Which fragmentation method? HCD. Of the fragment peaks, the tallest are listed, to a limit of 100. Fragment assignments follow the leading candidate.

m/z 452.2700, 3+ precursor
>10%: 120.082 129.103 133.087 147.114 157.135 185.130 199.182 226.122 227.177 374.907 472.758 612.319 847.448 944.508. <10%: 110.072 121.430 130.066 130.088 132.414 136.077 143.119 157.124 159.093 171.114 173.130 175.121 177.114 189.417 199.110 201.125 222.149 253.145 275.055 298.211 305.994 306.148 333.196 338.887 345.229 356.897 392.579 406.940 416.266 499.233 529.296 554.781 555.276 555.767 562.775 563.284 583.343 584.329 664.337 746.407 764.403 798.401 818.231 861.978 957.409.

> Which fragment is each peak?
immonium H 110.072; y1-18 129.103; y1-17 130.088; immonium Y 136.077; y1 147.114; int(LA-28) 157.135; immonium W 159.093; int(PT-28) 171.114; int(LA) 185.130; int(PT) 199.110; a2 199.182; b2 227.177; b3 298.211; y2 333.196; y7^2 472.758; int(PTYH) 499.233; y8^2 529.296; y4 583.343; int(PTYHL) 612.319; y5 746.407; int(PTYHLW) 798.401; y6 847.448; y7 944.508

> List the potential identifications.
LLALPTYHLWK [0.99]

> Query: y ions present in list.
y1, y2, y4, y5, y6, y7 and y8.